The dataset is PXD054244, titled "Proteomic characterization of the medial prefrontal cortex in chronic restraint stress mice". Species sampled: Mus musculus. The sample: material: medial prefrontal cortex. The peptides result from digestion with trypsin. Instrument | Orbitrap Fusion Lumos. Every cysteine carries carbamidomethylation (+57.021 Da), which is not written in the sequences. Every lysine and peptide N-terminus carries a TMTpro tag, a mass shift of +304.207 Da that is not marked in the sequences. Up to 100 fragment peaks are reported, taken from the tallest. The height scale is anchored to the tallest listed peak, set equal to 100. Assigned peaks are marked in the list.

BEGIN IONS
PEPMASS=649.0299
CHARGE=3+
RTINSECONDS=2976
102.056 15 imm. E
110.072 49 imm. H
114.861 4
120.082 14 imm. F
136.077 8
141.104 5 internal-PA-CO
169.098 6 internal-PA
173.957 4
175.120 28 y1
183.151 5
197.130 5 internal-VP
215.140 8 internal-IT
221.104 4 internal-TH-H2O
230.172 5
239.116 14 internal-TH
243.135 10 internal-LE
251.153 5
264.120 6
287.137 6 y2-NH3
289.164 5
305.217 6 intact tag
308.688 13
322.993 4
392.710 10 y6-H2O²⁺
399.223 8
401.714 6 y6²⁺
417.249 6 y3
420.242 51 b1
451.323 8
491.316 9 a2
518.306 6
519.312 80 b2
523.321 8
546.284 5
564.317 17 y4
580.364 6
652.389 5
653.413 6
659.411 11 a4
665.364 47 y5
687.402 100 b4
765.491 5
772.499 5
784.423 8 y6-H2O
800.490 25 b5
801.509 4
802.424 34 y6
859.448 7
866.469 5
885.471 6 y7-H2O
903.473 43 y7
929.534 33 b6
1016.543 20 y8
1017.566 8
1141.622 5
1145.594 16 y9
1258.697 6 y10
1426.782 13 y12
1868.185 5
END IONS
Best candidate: DVPALEITHTFLER, 99%
Precursor mass error: +1.9 ppm; Share of listed intensity explained: 82%; Bonds covered: 11 of 13; Taxon: Mus musculus